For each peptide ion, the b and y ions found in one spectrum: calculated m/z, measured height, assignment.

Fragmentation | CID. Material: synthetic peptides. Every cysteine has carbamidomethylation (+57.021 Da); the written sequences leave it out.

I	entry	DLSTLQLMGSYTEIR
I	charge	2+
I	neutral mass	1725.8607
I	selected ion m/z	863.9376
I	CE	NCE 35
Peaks
#1 288.203=70 "y2"
#2 417.246=80 "y3"
#3 518.293=220 "y4"
#4 530.282=10 "b5"
#5 599.300=10 "y10++"
#6 658.341=90 "b6"
#7 681.357=180 "y5"
#8 706.366=30 "y12++"
#9 749.882=290 "y13++"
#10 768.389=330 "y6"
#11 771.425=220 "b7"
#12 806.424=20 "y14++"
#13 825.410=999 "y7"
#14 902.465=260 "b8"
#15 956.451=599 "y8"
#16 959.487=110 "b9"
#17 1046.519=100 "b10"
#18 1069.535=300 "y9"
#19 1197.593=30 "y10"
#20 1209.582=70 "b11"
#21 1310.677=100 "y11"
#22 1439.672=70 "b13"
#23 1552.756=100 "b14"

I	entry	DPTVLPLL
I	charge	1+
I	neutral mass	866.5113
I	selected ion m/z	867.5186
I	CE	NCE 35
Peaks
#1 314.135=20 "b3"
#2 342.239=110 "y3"
#3 413.203=130 "b4"
#4 455.323=250 "y4"
#5 526.287=999 "b5"
#6 554.391=10 "y5"
#7 623.340=30 "b6"
#8 736.424=160 "b7"

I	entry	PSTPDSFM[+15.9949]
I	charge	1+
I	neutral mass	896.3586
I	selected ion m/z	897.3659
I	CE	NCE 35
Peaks
#1 286.140=10 "b3"
#2 313.122=30 "y2"
#3 383.193=20 "b4"
#4 400.154=50 "y3"
#5 498.219=140 "b5"
#6 515.181=10 "y4"
#7 585.251=50 "b6"
#8 612.233=999 "y5"
#9 713.281=340 "y6"
#10 732.320=250 "b7"
#11 800.313=20 "y7"

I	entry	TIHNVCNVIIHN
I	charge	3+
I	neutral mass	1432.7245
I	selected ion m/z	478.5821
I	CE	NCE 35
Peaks
#1 215.139=20 "b2"
#2 233.624=20 "b4++"
#3 248.648=40 "y4++"
#4 270.120=60 "y2"
#5 298.182=40 "y5++"
#6 352.198=20 "b3"
#7 355.203=70 "y6++"
#8 363.174=60 "b6++"
#9 383.204=300 "y3"
#10 420.195=110 "b7++"
#11 435.219=90 "y7++"
#12 466.241=70 "b4"
#13 469.729=999 "b8++"
#14 496.288=789 "y4"
#15 526.271=100 "b9++"
#16 565.309=40 "b5"
#17 595.356=80 "y5"
#18 610.304=40 "y10++"
#19 651.343=80 "b11++"
#20 666.846=20 "y11++"
#21 709.399=100 "y6"
#22 725.340=40 "b6"
#23 839.383=30 "b7"
#24 938.451=20 "b8"

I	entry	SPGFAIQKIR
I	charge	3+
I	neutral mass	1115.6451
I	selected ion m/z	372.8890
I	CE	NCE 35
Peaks
#1 185.092=60 "b2"
#2 242.114=10 "b3"
#3 288.203=20 "y2"
#4 329.224=30 "y5++"
#5 364.742=60 "y6++"
#6 415.232=10 "b8++"
#7 416.298=30 "y3"
#8 438.277=100 "y7++"
#9 460.219=30 "b5"
#10 466.787=999 "y8++"
#11 515.314=90 "y9++"
#12 544.357=20 "y4"
#13 573.303=70 "b6"

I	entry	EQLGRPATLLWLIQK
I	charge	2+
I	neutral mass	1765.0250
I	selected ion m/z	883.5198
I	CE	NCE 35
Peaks
#1 258.108=83 "b2"
#2 275.171=104 "y2"
#3 388.255=208 "y3"
#4 427.230=21 "b8++"
#5 428.214=42 "b4"
#6 457.297=42 "y7++"
#7 483.772=83 "b9++"
#8 501.340=270 "y4"
#9 540.314=146 "b10++"
#10 584.315=229 "b5"
#11 591.866=104 "y10++"
#12 633.354=479 "b11++"
#13 669.916=146 "y11++"
#14 681.368=250 "b6"
#15 687.419=312 "y5"
#16 689.896=708 "b12++"
#17 698.427=125 "y12++"
#18 746.438=208 "b13++"
#19 752.405=125 "b7"
#20 754.969=146 "y13++"
#21 800.503=166 "y6"
#22 810.467=291 "b14++"
#23 818.998=479 "y14++"
#24 853.453=229 "b8"
#25 913.587=83 "y7"
#26 966.537=208 "b9"
#27 1014.635=104 "y8"
#28 1079.621=645 "b10"
#29 1182.724=291 "y10"
#30 1265.700=624 "b11"
#31 1378.784=645 "b12"
#32 1395.847=83 "y12"
#33 1491.868=999 "b13"
#34 1508.931=21 "y13"
#35 1619.927=270 "b14"

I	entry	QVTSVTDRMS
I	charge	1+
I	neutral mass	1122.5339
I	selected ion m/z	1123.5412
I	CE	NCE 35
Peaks
#1 393.191=999 "y3"
#2 416.214=20 "b4"
#3 508.218=30 "y4"
#4 515.282=20 "b5"
#5 609.266=20 "y5"
#6 708.334=60 "y6"
#7 731.357=40 "b7"
#8 795.367=130 "y7"
#9 887.458=599 "b8"
#10 896.414=90 "y8"
#11 995.483=70 "y9"
#12 1018.499=979 "b9"

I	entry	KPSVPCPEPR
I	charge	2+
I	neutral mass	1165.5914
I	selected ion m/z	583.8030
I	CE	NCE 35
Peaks
#1 175.119=40 "y1"
#2 226.155=130 "b2"
#3 255.158=20 "b5++"
#4 272.172=519 "y2"
#5 378.179=60 "y6++"
#6 412.255=210 "b4"
#7 427.713=20 "y7++"
#8 498.267=40 "y4"
#9 519.755=360 "y9++"
#10 658.298=20 "y5"
#11 669.339=30 "b6"
#12 755.350=999 "y6"
#13 766.392=10 "b7"
#14 854.419=110 "y7"
#15 895.434=699 "b8"
#16 941.451=220 "y8"
#17 992.487=20 "b9"
#18 1038.504=230 "y9"

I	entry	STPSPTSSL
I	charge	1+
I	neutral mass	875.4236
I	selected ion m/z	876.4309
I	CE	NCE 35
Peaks
#1 373.172=10 "b4"
#2 470.225=10 "b5"
#3 504.266=290 "y5"
#4 571.272=10 "b6"
#5 591.298=20 "y6"
#6 658.304=20 "b7"
#7 688.351=999 "y7"
#8 745.336=60 "b8"

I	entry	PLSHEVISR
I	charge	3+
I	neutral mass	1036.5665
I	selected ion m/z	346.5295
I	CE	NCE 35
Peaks
#1 131.579=136 "y2++"
#2 175.119=99 "y1"
#3 188.121=37 "y3++"
#4 211.144=86 "b2"
#5 218.121=173 "b4++"
#6 237.655=37 "y4++"
#7 262.151=419 "y2"
#8 282.642=555 "b5++"
#9 298.176=12 "b3"
#10 302.177=25 "y5++"
#11 332.177=481 "b6++"
#12 370.706=210 "y6++"
#13 375.235=974 "y3"
#14 388.719=49 "b7++"
#15 414.222=999 "y7++"
#16 432.235=25 "b8++"
#17 435.235=247 "b4"
#18 470.764=900 "y8++"
#19 474.303=691 "y4"
#20 564.278=148 "b5"
#21 603.346=173 "y5"
#22 663.346=37 "b6"

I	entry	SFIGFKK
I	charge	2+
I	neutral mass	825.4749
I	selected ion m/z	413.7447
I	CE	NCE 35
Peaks
#1 147.113=30 "y1"
#2 235.108=440 "b2"
#3 275.208=20 "y2"
#4 296.694=90 "y5++"
#5 348.192=60 "b3"
#6 370.229=90 "y6++"
#7 405.213=140 "b4"
#8 422.276=40 "y3"
#9 479.298=599 "y4"
#10 552.282=30 "b5"
#11 592.382=999 "y5"
#12 680.377=20 "b6"

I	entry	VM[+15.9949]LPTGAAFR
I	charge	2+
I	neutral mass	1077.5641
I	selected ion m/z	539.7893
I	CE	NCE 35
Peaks
#1 247.111=350 "b2"
#2 322.187=30 "y2"
#3 360.195=420 "b3"
#4 393.224=40 "y3"
#5 416.737=90 "y8++"
#6 464.262=10 "y4"
#7 490.255=60 "y9++"
#8 521.283=30 "y5"
#9 622.331=30 "y6"
#10 686.354=30 "b7"
#11 719.383=999 "y7"
#12 757.391=10 "b8"
#13 832.468=569 "y8"
#14 904.460=20 "b9"

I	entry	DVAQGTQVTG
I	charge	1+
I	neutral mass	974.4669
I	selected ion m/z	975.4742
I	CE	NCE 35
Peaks
#1 404.214=20 "y4"
#2 414.198=20 "b4"
#3 505.262=20 "y5"
#4 562.283=40 "y6"
#5 572.267=60 "b6"
#6 690.342=250 "y7"
#7 700.326=210 "b7"
#8 761.379=230 "y8"
#9 799.394=999 "b8"
#10 900.442=559 "b9"